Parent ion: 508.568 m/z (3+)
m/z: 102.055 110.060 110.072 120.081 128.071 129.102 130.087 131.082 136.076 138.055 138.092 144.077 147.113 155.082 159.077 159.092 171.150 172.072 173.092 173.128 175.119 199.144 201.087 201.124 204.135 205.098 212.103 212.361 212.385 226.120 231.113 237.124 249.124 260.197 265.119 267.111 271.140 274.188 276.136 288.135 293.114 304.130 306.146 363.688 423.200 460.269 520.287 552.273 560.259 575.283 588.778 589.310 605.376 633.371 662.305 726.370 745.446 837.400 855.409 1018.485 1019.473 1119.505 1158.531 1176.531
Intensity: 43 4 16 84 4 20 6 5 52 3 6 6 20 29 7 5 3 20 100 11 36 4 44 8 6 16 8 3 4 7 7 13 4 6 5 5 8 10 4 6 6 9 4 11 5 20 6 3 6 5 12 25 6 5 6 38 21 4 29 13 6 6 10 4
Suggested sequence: AEFGTYEHEWVR (prob. 0.99)
Mods: none
Protein: Uncharacterized protein YtxK (ytxK, P37876)
Position in protein: 65-76
Organism: Bacillus subtilis
Measured neutral mass: 1522.682 Da
Explained peaks:
a2+ 173.092
Imm-F 120.081
Imm-Y 136.076
b2+ 201.087
Imm-E 102.055
y5+ 726.370
y1+ 175.119
y6+ 855.409
y4+ 589.310
y3+ 460.269
Imm-H 110.072
internal FG 205.098
internal TY-CO 237.124
y7+ 1018.485
y9++ 588.778
y5++ 363.688
y2+ 274.188
y9-H2O+ 1158.531
internal GT 159.077
y10++ 662.305
y8++ 560.259
internal FGT-H2O 288.135
internal YE 293.114
y8+ 1119.505
Imm-W 159.092
internal GT-CO 131.082
internal EH 267.111
internal TY 265.119
y9+ 1176.531
y6-H2O+ 837.400
internal FGT 306.146

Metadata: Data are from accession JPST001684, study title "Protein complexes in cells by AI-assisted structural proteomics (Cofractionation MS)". Derived from Bacillus subtilis subsp. subtilis str. 168. The sample: strain: 168. The protease here was trypsin. Instrument used: Q Exactive.